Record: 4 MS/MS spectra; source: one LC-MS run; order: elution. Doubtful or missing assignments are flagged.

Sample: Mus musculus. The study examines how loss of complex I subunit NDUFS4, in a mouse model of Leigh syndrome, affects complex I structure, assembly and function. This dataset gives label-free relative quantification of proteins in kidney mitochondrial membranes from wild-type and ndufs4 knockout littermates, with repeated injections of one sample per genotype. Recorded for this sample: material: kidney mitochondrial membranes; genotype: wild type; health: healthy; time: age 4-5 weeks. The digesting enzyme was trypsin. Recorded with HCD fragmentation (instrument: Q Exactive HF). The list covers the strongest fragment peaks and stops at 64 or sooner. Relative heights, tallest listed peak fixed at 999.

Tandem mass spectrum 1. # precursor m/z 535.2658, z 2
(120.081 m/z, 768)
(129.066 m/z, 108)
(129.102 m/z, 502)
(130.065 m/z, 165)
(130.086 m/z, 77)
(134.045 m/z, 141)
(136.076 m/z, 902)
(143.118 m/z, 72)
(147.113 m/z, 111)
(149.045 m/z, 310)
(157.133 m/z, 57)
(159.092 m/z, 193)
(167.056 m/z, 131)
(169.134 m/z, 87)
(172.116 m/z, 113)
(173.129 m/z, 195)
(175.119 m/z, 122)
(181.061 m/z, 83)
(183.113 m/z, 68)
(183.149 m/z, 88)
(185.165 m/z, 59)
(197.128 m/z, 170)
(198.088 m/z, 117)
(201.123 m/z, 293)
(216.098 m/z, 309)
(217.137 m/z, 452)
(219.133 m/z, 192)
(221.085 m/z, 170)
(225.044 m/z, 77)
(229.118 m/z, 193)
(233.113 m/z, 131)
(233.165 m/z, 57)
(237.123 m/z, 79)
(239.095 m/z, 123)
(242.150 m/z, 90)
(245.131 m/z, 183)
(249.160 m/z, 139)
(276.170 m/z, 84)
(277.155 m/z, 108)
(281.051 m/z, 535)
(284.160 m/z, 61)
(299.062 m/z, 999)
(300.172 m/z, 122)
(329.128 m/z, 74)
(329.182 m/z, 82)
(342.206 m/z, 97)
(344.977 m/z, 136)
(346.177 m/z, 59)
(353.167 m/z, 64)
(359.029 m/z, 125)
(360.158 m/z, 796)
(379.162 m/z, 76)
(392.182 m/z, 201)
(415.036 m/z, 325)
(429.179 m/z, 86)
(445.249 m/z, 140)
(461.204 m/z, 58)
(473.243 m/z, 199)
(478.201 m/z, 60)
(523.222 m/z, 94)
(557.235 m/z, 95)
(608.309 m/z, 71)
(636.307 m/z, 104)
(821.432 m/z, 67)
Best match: MLDLYSQIS (0.98)
Mods: none | Formula: C47H76N10O16S | Intensity explained: 31% | Bonds covered: 5 of 8 | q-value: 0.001 | Protein: 4-aminobutyrate aminotransferase, mitochondrial (Abat, P61922) | Observed mass: 1068.517 Da
Peak identities:
(120.081 m/z, 768) "none"
(129.066 m/z, 108) "none"
(129.102 m/z, 502) "none"
(130.065 m/z, 165) "none"
(130.086 m/z, 77) "none"
(134.045 m/z, 141) "none"
(136.076 m/z, 902) "Imm-Y"
(143.118 m/z, 72) "none"
(147.113 m/z, 111) "none"
(149.045 m/z, 310) "none"
(157.133 m/z, 57) "none"
(159.092 m/z, 193) "none"
(167.056 m/z, 131) "none"
(169.134 m/z, 87) "none"
(172.116 m/z, 113) "none"
(173.129 m/z, 195) "none"
(175.119 m/z, 122) "none"
(181.061 m/z, 83) "none"
(183.113 m/z, 68) "none"
(183.149 m/z, 88) "none"
(185.165 m/z, 59) "none"
(197.128 m/z, 170) "none"
(198.088 m/z, 117) "none"
(201.123 m/z, 293) "y2-H2O"
(216.098 m/z, 309) "none"
(217.137 m/z, 452) "a2"
(219.133 m/z, 192) "y2"
(221.085 m/z, 170) "none"
(225.044 m/z, 77) "none"
(229.118 m/z, 193) "none"
(233.113 m/z, 131) "none"
(233.165 m/z, 57) "none"
(237.123 m/z, 79) "none"
(239.095 m/z, 123) "none"
(242.150 m/z, 90) "none"
(245.131 m/z, 183) "b2"
(249.160 m/z, 139) "none"
(276.170 m/z, 84) "none"
(277.155 m/z, 108) "none"
(281.051 m/z, 535) "none"
(284.160 m/z, 61) "none"
(299.062 m/z, 999) "none"
(300.172 m/z, 122) "none"
(329.128 m/z, 74) "none"
(329.182 m/z, 82) "y3-H2O"
(342.206 m/z, 97) "none"
(344.977 m/z, 136) "none"
(346.177 m/z, 59) "none"
(353.167 m/z, 64) "none"
(359.029 m/z, 125) "none"
(360.158 m/z, 796) "b3"
(379.162 m/z, 76) "int. YSQ"
(392.182 m/z, 201) "int. DLY"
(415.036 m/z, 325) "none"
(429.179 m/z, 86) "none"
(445.249 m/z, 140) "a4"
(461.204 m/z, 58) "none"
(473.243 m/z, 199) "b4"
(478.201 m/z, 60) "none"
(523.222 m/z, 94) "none"
(557.235 m/z, 95) "none"
(608.309 m/z, 71) "a5"
(636.307 m/z, 104) "b5"
(821.432 m/z, 67) "none"

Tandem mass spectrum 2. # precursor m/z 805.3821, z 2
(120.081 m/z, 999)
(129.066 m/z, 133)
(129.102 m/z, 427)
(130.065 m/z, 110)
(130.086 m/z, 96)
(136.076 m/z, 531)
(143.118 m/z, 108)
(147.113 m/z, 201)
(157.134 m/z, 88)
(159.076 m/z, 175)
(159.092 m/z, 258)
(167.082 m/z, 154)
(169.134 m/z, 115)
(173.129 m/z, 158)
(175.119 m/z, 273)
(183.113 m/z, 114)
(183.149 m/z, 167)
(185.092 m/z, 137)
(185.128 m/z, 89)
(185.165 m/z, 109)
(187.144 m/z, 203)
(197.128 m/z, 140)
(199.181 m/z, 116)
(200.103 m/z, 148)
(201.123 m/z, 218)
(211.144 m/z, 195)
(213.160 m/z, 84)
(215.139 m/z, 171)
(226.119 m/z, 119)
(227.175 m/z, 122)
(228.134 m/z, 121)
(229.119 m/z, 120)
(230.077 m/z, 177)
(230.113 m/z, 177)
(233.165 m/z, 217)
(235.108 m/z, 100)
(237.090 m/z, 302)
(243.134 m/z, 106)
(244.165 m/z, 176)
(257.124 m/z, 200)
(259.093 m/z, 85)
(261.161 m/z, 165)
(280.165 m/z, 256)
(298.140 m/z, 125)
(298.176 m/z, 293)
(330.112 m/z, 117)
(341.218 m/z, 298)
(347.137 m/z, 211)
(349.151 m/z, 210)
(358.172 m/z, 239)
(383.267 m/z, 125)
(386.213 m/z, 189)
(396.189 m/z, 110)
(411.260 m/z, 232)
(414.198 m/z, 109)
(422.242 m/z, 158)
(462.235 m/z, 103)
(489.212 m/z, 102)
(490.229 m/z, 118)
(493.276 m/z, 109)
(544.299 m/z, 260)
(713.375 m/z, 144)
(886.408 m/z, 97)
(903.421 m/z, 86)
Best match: GGDFLEGNIITGAQMS (0.65)
Observed mass: 1608.750 Da
Peak identities:
(120.081 m/z, 999) "Imm-F"
(129.066 m/z, 133) "none"
(129.102 m/z, 427) "none"
(130.065 m/z, 110) "none"
(130.086 m/z, 96) "none"
(136.076 m/z, 531) "none"
(143.118 m/z, 108) "none"
(147.113 m/z, 201) "none"
(157.134 m/z, 88) "none"
(159.076 m/z, 175) "none"
(159.092 m/z, 258) "none"
(167.082 m/z, 154) "none"
(169.134 m/z, 115) "none"
(173.129 m/z, 158) "none"
(175.119 m/z, 273) "none"
(183.113 m/z, 114) "none"
(183.149 m/z, 167) "none"
(185.092 m/z, 137) "none"
(185.128 m/z, 89) "none"
(185.165 m/z, 109) "none"
(187.144 m/z, 203) "none"
(197.128 m/z, 140) "none"
(199.181 m/z, 116) "none"
(200.103 m/z, 148) "none"
(201.123 m/z, 218) "none"
(211.144 m/z, 195) "none"
(213.160 m/z, 84) "none"
(215.139 m/z, 171) "none"
(226.119 m/z, 119) "none"
(227.175 m/z, 122) "none"
(228.134 m/z, 121) "none"
(229.119 m/z, 120) "none"
(230.077 m/z, 177) "b3"
(230.113 m/z, 177) "none"
(233.165 m/z, 217) "none"
(235.108 m/z, 100) "none"
(237.090 m/z, 302) "y2"
(243.134 m/z, 106) "none"
(244.165 m/z, 176) "none"
(257.124 m/z, 200) "none"
(259.093 m/z, 85) "none"
(261.161 m/z, 165) "none"
(280.165 m/z, 256) "none"
(298.140 m/z, 125) "none"
(298.176 m/z, 293) "none"
(330.112 m/z, 117) "none"
(341.218 m/z, 298) "none"
(347.137 m/z, 211) "y3-H2O"
(349.151 m/z, 210) "none"
(358.172 m/z, 239) "none"
(383.267 m/z, 125) "none"
(386.213 m/z, 189) "none"
(396.189 m/z, 110) "none"
(411.260 m/z, 232) "none"
(414.198 m/z, 109) "none"
(422.242 m/z, 158) "none"
(462.235 m/z, 103) "a5"
(489.212 m/z, 102) "none"
(490.229 m/z, 118) "b5"
(493.276 m/z, 109) "none"
(544.299 m/z, 260) "none"
(713.375 m/z, 144) "none"
(886.408 m/z, 97) "b9-NH3"
(903.421 m/z, 86) "b9"

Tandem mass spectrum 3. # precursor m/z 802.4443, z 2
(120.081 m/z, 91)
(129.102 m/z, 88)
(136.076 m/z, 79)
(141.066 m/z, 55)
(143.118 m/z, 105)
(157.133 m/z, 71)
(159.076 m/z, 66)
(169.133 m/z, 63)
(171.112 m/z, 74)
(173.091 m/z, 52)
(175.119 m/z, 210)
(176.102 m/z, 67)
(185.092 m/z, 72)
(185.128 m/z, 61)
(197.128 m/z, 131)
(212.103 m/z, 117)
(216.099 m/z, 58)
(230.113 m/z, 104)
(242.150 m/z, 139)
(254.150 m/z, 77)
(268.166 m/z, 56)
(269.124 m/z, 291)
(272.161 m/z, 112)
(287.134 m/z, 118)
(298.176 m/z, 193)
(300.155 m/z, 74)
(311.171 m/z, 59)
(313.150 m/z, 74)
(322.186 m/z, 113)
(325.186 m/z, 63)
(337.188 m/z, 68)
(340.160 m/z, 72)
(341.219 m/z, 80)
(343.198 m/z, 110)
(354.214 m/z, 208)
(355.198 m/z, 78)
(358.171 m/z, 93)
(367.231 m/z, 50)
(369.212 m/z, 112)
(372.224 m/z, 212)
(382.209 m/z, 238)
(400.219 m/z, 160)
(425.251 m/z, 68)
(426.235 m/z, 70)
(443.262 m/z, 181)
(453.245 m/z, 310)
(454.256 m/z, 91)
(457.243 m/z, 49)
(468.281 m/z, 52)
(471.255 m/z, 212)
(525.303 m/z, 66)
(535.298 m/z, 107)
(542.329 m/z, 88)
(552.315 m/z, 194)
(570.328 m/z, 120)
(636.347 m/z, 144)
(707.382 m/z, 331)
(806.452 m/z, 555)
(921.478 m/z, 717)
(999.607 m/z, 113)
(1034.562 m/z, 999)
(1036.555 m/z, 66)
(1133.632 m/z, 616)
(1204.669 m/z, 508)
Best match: GATGLAVIDVATNVFR (0.99)
Mods: none | Formula: C71H118N20O22 | Intensity explained: 77% | Bonds covered: 12 of 15 | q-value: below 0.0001 | Protein: Quinone oxidoreductase-like protein 2 (Cryzl2, Q3UNZ8) | Observed mass: 1602.874 Da
Peak identities:
(120.081 m/z, 91) "Imm-F"
(129.102 m/z, 88) "none"
(136.076 m/z, 79) "none"
(141.066 m/z, 55) "int. TG-H2O"
(143.118 m/z, 105) "int. GL-CO"
(157.133 m/z, 71) "int. LA-CO"
(159.076 m/z, 66) "int. TG"
(169.133 m/z, 63) "none"
(171.112 m/z, 74) "int. GL"
(173.091 m/z, 52) "int. AT"
(175.119 m/z, 210) "y1"
(176.102 m/z, 67) "none"
(185.092 m/z, 72) "none"
(185.128 m/z, 61) "int. LA"
(197.128 m/z, 131) "none"
(212.103 m/z, 117) "b3-H2O"
(216.099 m/z, 58) "int. TN"
(230.113 m/z, 104) "b3"
(242.150 m/z, 139) "int. GLA"
(254.150 m/z, 77) "int. TGL-H2O"
(268.166 m/z, 56) "none"
(269.124 m/z, 291) "b4-H2O"
(272.161 m/z, 112) "int. TGL"
(287.134 m/z, 118) "b4"
(298.176 m/z, 193) "none"
(300.155 m/z, 74) "none"
(311.171 m/z, 59) "none"
(313.150 m/z, 74) "none"
(322.186 m/z, 113) "y2"
(325.186 m/z, 63) "none"
(337.188 m/z, 68) "none"
(340.160 m/z, 72) "none"
(341.219 m/z, 80) "int. GLAV"
(343.198 m/z, 110) "int. ATGL"
(354.214 m/z, 208) "none"
(355.198 m/z, 78) "none"
(358.171 m/z, 93) "none"
(367.231 m/z, 50) "none"
(369.212 m/z, 112) "none"
(372.224 m/z, 212) "a5"
(382.209 m/z, 238) "b5-H2O"
(400.219 m/z, 160) "b5"
(425.251 m/z, 68) "none"
(426.235 m/z, 70) "none"
(443.262 m/z, 181) "a6"
(453.245 m/z, 310) "b6-H2O"
(454.256 m/z, 91) "none"
(457.243 m/z, 49) "none"
(468.281 m/z, 52) "none"
(471.255 m/z, 212) "b6"
(525.303 m/z, 66) "none"
(535.298 m/z, 107) "y4"
(542.329 m/z, 88) "a7"
(552.315 m/z, 194) "b7-H2O"
(570.328 m/z, 120) "b7"
(636.347 m/z, 144) "y5"
(707.382 m/z, 331) "y6"
(806.452 m/z, 555) "y7"
(921.478 m/z, 717) "y8"
(999.607 m/z, 113) "none"
(1034.562 m/z, 999) "y9"
(1036.555 m/z, 66) "none"
(1133.632 m/z, 616) "y10"
(1204.669 m/z, 508) "y11"

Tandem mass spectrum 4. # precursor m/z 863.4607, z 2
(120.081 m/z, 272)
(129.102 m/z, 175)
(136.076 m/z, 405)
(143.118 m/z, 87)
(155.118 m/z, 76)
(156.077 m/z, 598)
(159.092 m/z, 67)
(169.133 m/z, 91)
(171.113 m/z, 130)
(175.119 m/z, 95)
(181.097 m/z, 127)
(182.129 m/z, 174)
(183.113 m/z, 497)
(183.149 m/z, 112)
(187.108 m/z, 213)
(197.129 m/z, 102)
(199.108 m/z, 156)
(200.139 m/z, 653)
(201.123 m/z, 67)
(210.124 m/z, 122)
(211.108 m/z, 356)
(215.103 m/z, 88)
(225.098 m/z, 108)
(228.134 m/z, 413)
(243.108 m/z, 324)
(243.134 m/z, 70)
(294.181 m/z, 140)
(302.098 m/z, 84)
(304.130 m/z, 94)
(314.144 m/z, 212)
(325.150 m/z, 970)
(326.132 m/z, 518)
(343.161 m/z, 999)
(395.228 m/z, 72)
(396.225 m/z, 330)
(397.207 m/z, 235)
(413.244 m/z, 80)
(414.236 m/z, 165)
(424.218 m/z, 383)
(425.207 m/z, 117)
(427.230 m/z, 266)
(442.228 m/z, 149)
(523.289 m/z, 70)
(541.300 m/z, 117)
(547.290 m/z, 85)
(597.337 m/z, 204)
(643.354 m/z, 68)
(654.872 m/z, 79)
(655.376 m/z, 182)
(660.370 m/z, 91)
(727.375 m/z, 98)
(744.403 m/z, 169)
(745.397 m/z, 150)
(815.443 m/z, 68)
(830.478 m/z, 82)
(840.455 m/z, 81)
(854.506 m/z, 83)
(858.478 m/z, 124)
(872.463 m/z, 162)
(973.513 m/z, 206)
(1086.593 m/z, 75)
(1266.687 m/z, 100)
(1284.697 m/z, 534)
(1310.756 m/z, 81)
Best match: QVDVPTLTGAFGILASH (0.99)
Mods: none | Formula: C78H124N20O24 | Intensity explained: 70% | Bonds covered: 13 of 16 | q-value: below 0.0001 | Protein: ATP synthase F(1) complex subunit delta, mitochondrial (Atp5f1d, Q9D3D9) | Observed mass: 1724.907 Da
Peak identities:
(120.081 m/z, 272) "Imm-F"
(129.102 m/z, 175) "none"
(136.076 m/z, 405) "none"
(143.118 m/z, 87) "int. GI-CO"
(155.118 m/z, 76) "none"
(156.077 m/z, 598) "y1"
(159.092 m/z, 67) "none"
(169.133 m/z, 91) "int. VP-CO"
(171.113 m/z, 130) "int. GI"
(175.119 m/z, 95) "none"
(181.097 m/z, 127) "int. PT-H2O"
(182.129 m/z, 174) "none"
(183.113 m/z, 497) "none"
(183.149 m/z, 112) "none"
(187.108 m/z, 213) "int. VD-CO"
(197.129 m/z, 102) "int. VP"
(199.108 m/z, 156) "int. PT"
(200.139 m/z, 653) "a2"
(201.123 m/z, 67) "none"
(210.124 m/z, 122) "b2-H2O"
(211.108 m/z, 356) "b2-NH3"
(215.103 m/z, 88) "int. VD"
(225.098 m/z, 108) "y2-H2O"
(228.134 m/z, 413) "b2"
(243.108 m/z, 324) "y2"
(243.134 m/z, 70) "none"
(294.181 m/z, 140) "none"
(302.098 m/z, 84) "none"
(304.130 m/z, 94) "none"
(314.144 m/z, 212) "y3"
(325.150 m/z, 970) "b3-H2O"
(326.132 m/z, 518) "b3-NH3"
(343.161 m/z, 999) "b3"
(395.228 m/z, 72) "none"
(396.225 m/z, 330) "none"
(397.207 m/z, 235) "none"
(413.244 m/z, 80) "none"
(414.236 m/z, 165) "a4"
(424.218 m/z, 383) "b4-H2O"
(425.207 m/z, 117) "b4-NH3"
(427.230 m/z, 266) "y4"
(442.228 m/z, 149) "b4"
(523.289 m/z, 70) "none"
(541.300 m/z, 117) "int. PTLTGA"
(547.290 m/z, 85) "none"
(597.337 m/z, 204) "y6"
(643.354 m/z, 68) "none"
(654.872 m/z, 79) "none"
(655.376 m/z, 182) "none"
(660.370 m/z, 91) "none"
(727.375 m/z, 98) "none"
(744.403 m/z, 169) "y7"
(745.397 m/z, 150) "none"
(815.443 m/z, 68) "y8"
(830.478 m/z, 82) "none"
(840.455 m/z, 81) "none"
(854.506 m/z, 83) "none"
(858.478 m/z, 124) "none"
(872.463 m/z, 162) "y9"
(973.513 m/z, 206) "y10"
(1086.593 m/z, 75) "y11"
(1266.687 m/z, 100) "y13-H2O"
(1284.697 m/z, 534) "y13"
(1310.756 m/z, 81) "none"